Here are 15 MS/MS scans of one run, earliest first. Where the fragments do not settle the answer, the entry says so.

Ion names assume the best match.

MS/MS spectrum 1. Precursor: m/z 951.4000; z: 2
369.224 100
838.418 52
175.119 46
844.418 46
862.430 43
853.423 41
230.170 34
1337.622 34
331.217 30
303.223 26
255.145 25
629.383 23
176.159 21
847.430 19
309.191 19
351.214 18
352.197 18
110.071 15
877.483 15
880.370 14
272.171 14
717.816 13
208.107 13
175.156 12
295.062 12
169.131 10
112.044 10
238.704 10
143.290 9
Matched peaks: 110.071 [Imm-H]; 175.119 [y1]; 230.170 [cleaved tag]; 255.145 [y2-NH3]; 272.171 [y2]; 303.223 [a1]; 331.217 [b1]; 351.214 [y3-H2O]; 352.197 [y3-NH3]; 369.224 [y3]; 877.483 [b6-H3PO4]
Possible identities:
1) [TMT6plex]-TPSRHS[Phospho]C[Carbamidomethyl]SGSS[Phospho]PPR (35%)
2) [TMT6plex]-TPS[Phospho]RHSC[Carbamidomethyl]SGSS[Phospho]PPR (25%)
3) [TMT6plex]-TPSRHSC[Carbamidomethyl]S[Phospho]GSS[Phospho]PPR (10%)
4) [TMT6plex]-TPSRHSC[Carbamidomethyl]SGS[Phospho]S[Phospho]PPR (10%)
5) another sequence or form (20%)
Positional isomers that this scan does not fully resolve.

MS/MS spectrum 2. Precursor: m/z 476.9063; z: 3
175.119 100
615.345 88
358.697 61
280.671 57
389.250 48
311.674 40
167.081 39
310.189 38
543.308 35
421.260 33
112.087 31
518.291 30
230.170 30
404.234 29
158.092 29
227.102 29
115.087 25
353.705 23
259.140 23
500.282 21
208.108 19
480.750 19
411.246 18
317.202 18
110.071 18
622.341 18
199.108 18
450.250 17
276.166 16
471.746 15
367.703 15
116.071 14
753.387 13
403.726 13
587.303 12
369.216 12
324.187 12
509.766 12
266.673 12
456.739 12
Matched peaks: 112.087 [Imm-R-NH3]; 158.092 [y1-NH3]; 175.119 [y1]; 199.108 [PE-CO internal]; 227.102 [PE internal]; 230.170 [cleaved tag]; 259.140 [y2-NH3]; 276.166 [y2]; 280.671 [b3^2+]; 317.202 [b1]; 324.187 [b4^2+]; 358.697 [b5-H3PO4^2+]; 389.250 [y3]; 404.234 [b2]; 471.746 [b7-H3PO4^2+]; 500.282 [y4-H2O]; 518.291 [y4]; 543.308 [b3-NH3]; 615.345 [y5]
Possible identities:
1) [TMT6plex]-SSRSS[Phospho]PELTR (95%)
Formula: C52[13C]4H99N17[15N]O23P | Monoisotopic mass: 1427.6973 Da | Order not fixed by the main ion series: none

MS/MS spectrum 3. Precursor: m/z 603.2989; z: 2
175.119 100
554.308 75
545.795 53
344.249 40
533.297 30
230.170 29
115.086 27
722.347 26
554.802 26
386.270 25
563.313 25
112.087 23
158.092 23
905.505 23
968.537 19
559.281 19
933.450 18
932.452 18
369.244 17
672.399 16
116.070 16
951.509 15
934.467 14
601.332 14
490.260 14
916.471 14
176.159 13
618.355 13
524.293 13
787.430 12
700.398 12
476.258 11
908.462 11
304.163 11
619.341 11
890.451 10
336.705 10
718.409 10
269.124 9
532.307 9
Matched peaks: 112.087 [Imm-R-NH3]; 158.092 [y1-NH3]; 175.119 [y1]; 230.170 [cleaved tag]; 304.163 [y2]; 386.270 [b1]; 532.307 [b2-NH3]; 554.308 [precursor-H3PO4^2+]; 559.281 [y5-H3PO4]; 618.355 [b3-H2O]; 619.341 [b3-NH3]; 718.409 [b4-NH3]; 722.347 [y6-H3PO4]
Possible identities:
1) [TMT6plex]-RYSVS[Phospho]ER (80%)
2) [TMT6plex]-RYS[Phospho]VSER (20%)
Positional isomers that this scan does not fully resolve.

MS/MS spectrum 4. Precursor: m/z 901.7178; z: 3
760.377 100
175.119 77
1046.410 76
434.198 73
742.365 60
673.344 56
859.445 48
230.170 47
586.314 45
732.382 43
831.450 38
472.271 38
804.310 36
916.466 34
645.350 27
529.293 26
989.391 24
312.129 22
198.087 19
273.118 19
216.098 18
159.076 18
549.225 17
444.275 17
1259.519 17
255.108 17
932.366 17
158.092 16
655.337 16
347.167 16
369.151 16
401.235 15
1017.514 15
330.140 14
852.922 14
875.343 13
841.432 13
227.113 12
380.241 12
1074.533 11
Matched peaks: 158.092 [y1-NH3]; 159.076 [GT internal]; 175.119 [y1]; 198.087 [GTG-H2O internal]; 216.098 [GTG internal]; 230.170 [cleaved tag]; 273.118 [y2-NH3]; 330.140 [y3-NH3]; 347.167 [y3]; 401.235 [b3]; 434.198 [y4]; 444.275 [a4]; 472.271 [b4]; 529.293 [b5]; 549.225 [y5]; 586.314 [b6]; 645.350 [a7]; 655.337 [b7-H2O]; 673.344 [b7]; 732.382 [a8]; 742.365 [b8-H2O]; 760.377 [b8]; 804.310 [y8-H3PO4]; 831.450 [a9]; 841.432 [b9-H2O]; 859.445 [b9]; 875.343 [y9-H3PO4]; 916.466 [b10]; 932.366 [y10-H3PO4]; 989.391 [y11-H3PO4]; 1017.514 [b11]; 1046.410 [y12-H3PO4]; 1074.533 [b12]; 1259.519 [y15-H3PO4]
Possible identities:
1) [TMT6plex]-GGGAGGSSVGTGGGGTGGVGGGAGS[Phospho]EDSGDR (99%)
Formula: C97[13C]4H165N35[15N]O49P | Monoisotopic mass: 2702.1368 Da | Order not fixed by the main ion series: G1-G3, G13-E26, G29-D30

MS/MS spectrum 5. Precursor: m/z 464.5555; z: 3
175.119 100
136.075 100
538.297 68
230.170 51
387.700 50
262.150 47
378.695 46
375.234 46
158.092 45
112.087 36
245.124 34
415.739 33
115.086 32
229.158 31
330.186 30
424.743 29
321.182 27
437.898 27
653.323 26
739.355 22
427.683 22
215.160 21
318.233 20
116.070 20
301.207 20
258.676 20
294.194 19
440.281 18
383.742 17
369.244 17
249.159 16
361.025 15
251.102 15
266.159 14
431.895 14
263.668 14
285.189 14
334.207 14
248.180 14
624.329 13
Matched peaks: 112.087 [Imm-R-NH3]; 136.075 [Imm-Y]; 158.092 [y1-NH3]; 175.119 [y1]; 229.158 [b2^2+]; 230.170 [cleaved tag]; 245.124 [y2-NH3]; 262.150 [y2]; 263.668 [b3-H3PO4^2+]; 301.207 [b1]; 321.182 [b4-H3PO4^2+]; 375.234 [y3]; 378.695 [b5-H3PO4^2+]; 427.683 [b5^2+]; 431.895 [precursor-H3PO4^3+]; 440.281 [b2-NH3]; 538.297 [y4]; 653.323 [y5]
Possible identities:
1) [TMT6plex]-ARS[Phospho]DDYLSR (99%)
Formula: C52[13C]4H92N16[15N]O22P | Monoisotopic mass: 1390.6445 Da | Order not fixed by the main ion series: S3-D4

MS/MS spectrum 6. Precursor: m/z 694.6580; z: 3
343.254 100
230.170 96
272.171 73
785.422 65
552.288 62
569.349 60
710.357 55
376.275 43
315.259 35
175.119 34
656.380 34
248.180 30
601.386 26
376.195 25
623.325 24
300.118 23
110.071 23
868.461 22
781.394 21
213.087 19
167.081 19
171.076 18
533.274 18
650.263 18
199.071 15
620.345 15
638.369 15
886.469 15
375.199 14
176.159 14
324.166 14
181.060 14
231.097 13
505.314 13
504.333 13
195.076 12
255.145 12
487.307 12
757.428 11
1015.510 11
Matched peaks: 175.119 [y1]; 213.087 [ET-H2O internal]; 230.170 [cleaved tag]; 231.097 [ET internal]; 255.145 [y2-NH3]; 272.171 [y2]; 315.259 [a1]; 343.254 [b1]; 552.288 [y5-H3PO4]; 569.349 [b3]; 623.325 [y6-H3PO4]; 638.369 [b4-H2O]; 650.263 [y5]; 656.380 [b4]; 710.357 [y7-H3PO4]; 757.428 [a5]; 781.394 [y8-H3PO4]; 785.422 [b5]; 868.461 [b6-H2O]; 886.469 [b6]; 1015.510 [b7]
Possible identities:
1) [TMT6plex]-IPESETESTASAPNS[Phospho]PR (99%)
Formula: C80[13C]4H138N22[15N]O36P | Monoisotopic mass: 2080.9517 Da | Order not fixed by the main ion series: P2-E3, S8-A12, P13-S15

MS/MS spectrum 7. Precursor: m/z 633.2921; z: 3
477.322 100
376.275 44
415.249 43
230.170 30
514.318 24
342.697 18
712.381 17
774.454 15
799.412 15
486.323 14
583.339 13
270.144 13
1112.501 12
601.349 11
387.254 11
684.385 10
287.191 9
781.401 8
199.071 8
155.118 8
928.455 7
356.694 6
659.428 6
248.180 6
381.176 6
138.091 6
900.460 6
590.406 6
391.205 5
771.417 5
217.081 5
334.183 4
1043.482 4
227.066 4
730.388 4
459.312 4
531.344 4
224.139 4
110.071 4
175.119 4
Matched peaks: 199.071 [SE-H2O internal]; 217.081 [SE internal]; 230.170 [cleaved tag]; 287.191 [b1]; 376.275 [y1]; 387.254 [a2]; 415.249 [b2]; 459.312 [y2-H2O]; 477.322 [y2]; 486.323 [a3]; 514.318 [b3]; 583.339 [b4-H2O]; 590.406 [y3]; 601.349 [b4]; 659.428 [y4-H3PO4]; 712.381 [b5-H2O]; 730.388 [b5]; 774.454 [y5-H3PO4]; 799.412 [b6-H3PO4]; 928.455 [b7-H3PO4]; 1043.482 [b8-H3PO4]
Possible identities:
1) [TMT6plex]-GQVSES[Phospho]EDS[Phospho]ITK[TMT6plex] (95%)
2) [TMT6plex]-GQVS[Phospho]ESEDS[Phospho]ITK[TMT6plex] (5%)
Positional isomers that this scan does not fully resolve.
Formula: C67[13C]8H128N16[15N]2O34P2 | Monoisotopic mass: 1896.8525 Da | Order not fixed by the main ion series: S6-S9

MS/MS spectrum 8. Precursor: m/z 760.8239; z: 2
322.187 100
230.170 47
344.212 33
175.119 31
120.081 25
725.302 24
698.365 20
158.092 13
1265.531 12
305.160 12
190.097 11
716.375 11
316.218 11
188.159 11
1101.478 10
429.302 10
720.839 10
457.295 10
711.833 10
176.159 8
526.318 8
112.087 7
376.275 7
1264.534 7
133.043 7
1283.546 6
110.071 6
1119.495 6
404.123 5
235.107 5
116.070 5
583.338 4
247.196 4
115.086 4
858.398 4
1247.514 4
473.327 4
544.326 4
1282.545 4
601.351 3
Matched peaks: 112.087 [Imm-R-NH3]; 120.081 [Imm-F]; 133.043 [Imm-C(cam)]; 158.092 [y1-NH3]; 175.119 [y1]; 230.170 [cleaved tag]; 305.160 [y2-NH3]; 316.218 [a1]; 322.187 [y2]; 344.212 [b1]; 404.123 [DC[Carbamidomethyl]Q internal]; 429.302 [a2]; 457.295 [b2]; 526.318 [b3-H3PO4]; 583.338 [b4-H3PO4]; 698.365 [b5-H3PO4]; 711.833 [precursor-H3PO4^2+]; 725.302 [y5]; 858.398 [b6-H3PO4]; 1101.478 [b8-H3PO4]
Possible identities:
1) [TMT6plex]-NLS[Phospho]GDC[Carbamidomethyl]QDFR (99%)
Formula: C56[13C]4H95N17[15N]O24PS | Monoisotopic mass: 1519.6329 Da | Order not fixed by the main ion series: S3-D5, C6-D8

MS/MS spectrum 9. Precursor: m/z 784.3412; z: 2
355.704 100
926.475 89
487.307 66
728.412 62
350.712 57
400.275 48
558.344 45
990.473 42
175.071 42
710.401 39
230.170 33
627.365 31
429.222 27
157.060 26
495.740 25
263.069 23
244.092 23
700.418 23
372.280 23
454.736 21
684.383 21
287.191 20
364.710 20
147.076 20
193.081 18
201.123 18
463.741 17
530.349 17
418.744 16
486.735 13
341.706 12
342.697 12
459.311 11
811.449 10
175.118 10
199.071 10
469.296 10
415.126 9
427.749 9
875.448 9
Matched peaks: 175.071 [y2-H2O]; 193.081 [y2]; 230.170 [cleaved tag]; 287.191 [b1]; 372.280 [a2]; 400.275 [b2]; 459.311 [a3]; 469.296 [b3-H2O]; 487.307 [b3]; 530.349 [a4]; 558.344 [b4]; 627.365 [b5-H3PO4]; 728.412 [b6-H3PO4]; 875.448 [b7-H3PO4]; 990.473 [b8-H3PO4]
Possible identities:
1) [TMT6plex]-GLSAS[Phospho]TM[Oxidation]DLSSSS (85%)
2) [TMT6plex]-GLSAST[Phospho]M[Oxidation]DLSSSS (10%)
Positional isomers that this scan does not fully resolve.
Formula: C56[13C]4H104N14[15N]O29PS | Monoisotopic mass: 1566.6687 Da | Order not fixed by the main ion series: S5-S11

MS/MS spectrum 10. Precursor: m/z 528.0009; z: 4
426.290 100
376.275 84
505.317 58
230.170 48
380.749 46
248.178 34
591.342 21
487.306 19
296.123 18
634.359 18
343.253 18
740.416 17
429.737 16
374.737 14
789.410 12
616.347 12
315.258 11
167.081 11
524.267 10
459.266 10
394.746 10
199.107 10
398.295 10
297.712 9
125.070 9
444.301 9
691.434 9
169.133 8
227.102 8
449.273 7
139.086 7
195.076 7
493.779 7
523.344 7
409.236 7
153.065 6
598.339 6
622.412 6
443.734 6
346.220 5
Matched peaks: 199.107 [PE-CO internal]; 227.102 [PE internal]; 230.170 [cleaved tag]; 315.258 [a1]; 343.253 [b1]; 376.275 [y1]; 426.290 [b2-H3PO4]; 487.306 [y2-H2O]; 505.317 [y2]; 523.344 [b3-H3PO4]; 524.267 [b2]; 616.347 [y3-H2O]; 622.412 [b4-H3PO4]; 634.359 [y3]; 789.410 [b5-H3PO4]
Possible identities:
1) [TMT6plex]-LT[Phospho]PVS[Phospho]PESSSTEEK[TMT6plex] (95%)
Formula: C78[13C]8H145N17[15N]2O37P2 | Monoisotopic mass: 2107.9733 Da | Order not fixed by the main ion series: P3-T11

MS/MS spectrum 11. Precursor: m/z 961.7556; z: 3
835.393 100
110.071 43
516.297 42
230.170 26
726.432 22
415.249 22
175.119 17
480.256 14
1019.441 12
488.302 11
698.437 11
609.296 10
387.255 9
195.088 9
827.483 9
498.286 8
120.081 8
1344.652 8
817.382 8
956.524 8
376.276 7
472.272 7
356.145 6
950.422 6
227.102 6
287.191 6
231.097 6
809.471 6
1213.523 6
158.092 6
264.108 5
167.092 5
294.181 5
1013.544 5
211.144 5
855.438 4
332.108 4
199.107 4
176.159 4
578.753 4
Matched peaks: 110.071 [Imm-H]; 120.081 [Imm-F]; 158.092 [y1-NH3]; 167.092 [GH-CO internal]; 175.119 [y1]; 195.088 [GH internal]; 199.107 [TP internal]; 211.144 [PL internal]; 227.102 [PE internal]; 230.170 [cleaved tag]; 231.097 [TE internal]; 287.191 [b1]; 332.108 [SED internal]; 356.145 [PEE internal]; 387.255 [a2]; 415.249 [b2]; 480.256 [y4]; 488.302 [a3]; 498.286 [b3-H2O]; 516.297 [b3]; 578.753 [y10-H3PO4^2+]; 609.296 [y5]; 698.437 [a5]; 726.432 [b5]; 809.471 [b6-H2O]; 817.382 [y7-H2O]; 827.483 [b6]; 835.393 [y7]; 950.422 [y8]; 956.524 [b7]; 1013.544 [b8]; 1019.441 [y9-H3PO4]; 1213.523 [y11-H3PO4]; 1344.652 [b11]
Possible identities:
1) [TMT6plex]-GQTPLTEGSEDLDGHS[Phospho]DPEESFAR (99%)
Formula: C114[13C]4H181N31[15N]O50P | Monoisotopic mass: 2882.2446 Da | Order not fixed by the main ion series: P4-L5, S9-D11, L12-S16, P18-E19, S21-A23

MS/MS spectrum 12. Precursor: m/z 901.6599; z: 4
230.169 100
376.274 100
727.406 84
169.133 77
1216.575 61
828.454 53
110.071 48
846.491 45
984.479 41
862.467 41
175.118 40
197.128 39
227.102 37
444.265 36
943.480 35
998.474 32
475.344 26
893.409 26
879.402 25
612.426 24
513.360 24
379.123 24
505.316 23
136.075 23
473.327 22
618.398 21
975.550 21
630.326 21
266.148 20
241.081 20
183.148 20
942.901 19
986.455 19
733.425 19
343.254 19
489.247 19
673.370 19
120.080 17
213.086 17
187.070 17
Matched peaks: 175.118 [y1]; 230.169 [cleaved tag]; 444.265 [b2]; 630.326 [b4]; 727.406 [y6]; 828.454 [y7]; 943.480 [y8]; 986.455 [b8-H3PO4]; 1216.575 [y11]
Possible identities:
1) [TMT6plex]-VDGET[Phospho]ASDSESRAES[Phospho]APLPVSADDTPEVLNR (30%)
2) [TMT6plex]-VDGET[Phospho]ASDSES[Phospho]RAESAPLPVSADDTPEVLNR (20%)
3) [TMT6plex]-VDGET[Phospho]ASDS[Phospho]ESRAESAPLPVSADDTPEVLNR (20%)
4) another sequence or form (30%)
Positional isomers that this scan does not fully resolve.

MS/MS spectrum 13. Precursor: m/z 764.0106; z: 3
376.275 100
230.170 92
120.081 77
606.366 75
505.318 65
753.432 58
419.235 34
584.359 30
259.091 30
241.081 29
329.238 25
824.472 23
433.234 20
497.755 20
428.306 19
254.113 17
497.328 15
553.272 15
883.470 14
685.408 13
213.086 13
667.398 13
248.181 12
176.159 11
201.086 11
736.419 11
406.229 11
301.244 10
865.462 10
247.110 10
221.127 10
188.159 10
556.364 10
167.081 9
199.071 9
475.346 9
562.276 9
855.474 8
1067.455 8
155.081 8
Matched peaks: 120.081 [Imm-F]; 201.086 [EA internal]; 230.170 [cleaved tag]; 241.081 [EE-H2O internal]; 259.091 [EE internal]; 301.244 [a1]; 329.238 [b1]; 376.275 [y1]; 428.306 [b2]; 497.328 [b3-H3PO4]; 505.318 [y2]; 584.359 [b4-H3PO4]; 606.366 [y3]; 685.408 [b5-H3PO4]; 753.432 [y4]; 824.472 [y5]
Possible identities:
1) [TMT6plex]-VVS[Phospho]STS[Phospho]EEEEAFTEK[TMT6plex] (75%)
2) [TMT6plex]-VVSS[Phospho]TS[Phospho]EEEEAFTEK[TMT6plex] (15%)
Positional isomers that this scan does not fully resolve.

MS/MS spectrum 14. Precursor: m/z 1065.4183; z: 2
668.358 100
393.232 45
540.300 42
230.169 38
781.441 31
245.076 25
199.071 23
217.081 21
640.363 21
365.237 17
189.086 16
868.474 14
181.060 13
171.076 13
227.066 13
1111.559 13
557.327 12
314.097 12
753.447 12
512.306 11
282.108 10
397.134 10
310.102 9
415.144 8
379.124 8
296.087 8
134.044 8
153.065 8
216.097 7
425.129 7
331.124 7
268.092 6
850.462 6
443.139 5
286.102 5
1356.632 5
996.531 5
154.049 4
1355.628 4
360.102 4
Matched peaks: 134.044 [y1]; 189.086 [ES-CO internal]; 199.071 [ES-H2O internal]; 216.097 [SQ internal]; 217.081 [ES internal]; 230.169 [cleaved tag]; 245.076 [y2-H2O]; 331.124 [SQD internal]; 360.102 [DED internal]; 365.237 [a1]; 393.232 [b1]; 512.306 [a2]; 540.300 [b2]; 640.363 [a3]; 668.358 [b3]; 753.447 [a4]; 781.441 [b4]; 850.462 [b5-H2O]; 868.474 [b5]; 996.531 [b6]; 1111.559 [b7]; 1355.628 [b9]; 1356.632 [b9 isotope]
Possible identities:
1) [TMT6plex]-YFQISQDEDES[Phospho]ESED (70%)
2) [TMT6plex]-YFQISQDEDESES[Phospho]ED (30%)
Positional isomers that this scan does not fully resolve.

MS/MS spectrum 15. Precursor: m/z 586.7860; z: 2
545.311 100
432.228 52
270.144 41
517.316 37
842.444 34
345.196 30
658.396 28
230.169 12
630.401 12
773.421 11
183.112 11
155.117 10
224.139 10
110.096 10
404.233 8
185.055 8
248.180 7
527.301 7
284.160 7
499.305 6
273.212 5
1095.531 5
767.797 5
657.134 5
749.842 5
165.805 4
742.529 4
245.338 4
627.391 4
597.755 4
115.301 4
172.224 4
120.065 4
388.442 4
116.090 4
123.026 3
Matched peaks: 120.065 [y1]; 230.169 [cleaved tag]; 345.196 [b1]; 404.233 [a2]; 432.228 [b2]; 517.316 [a3]; 527.301 [b3-H2O]; 545.311 [b3]; 630.401 [a4]; 658.396 [b4]; 773.421 [b5]; 842.444 [b6-H3PO4]
Possible identities:
1) [TMT6plex]-DSLIDS[Phospho]LT (98%)
Formula: C44[13C]4H83N9[15N]O21P | Monoisotopic mass: 1171.5576 Da | Order not fixed by the main ion series: S6-L7

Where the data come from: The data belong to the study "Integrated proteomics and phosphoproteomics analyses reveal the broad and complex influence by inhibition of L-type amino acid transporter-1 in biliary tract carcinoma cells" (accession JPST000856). Derived from Homo sapiens. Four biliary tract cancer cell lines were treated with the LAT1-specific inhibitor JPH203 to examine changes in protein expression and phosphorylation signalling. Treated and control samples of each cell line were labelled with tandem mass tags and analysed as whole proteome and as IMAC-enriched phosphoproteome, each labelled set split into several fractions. Digestion was done with trypsin. Source instrument: Q Exactive.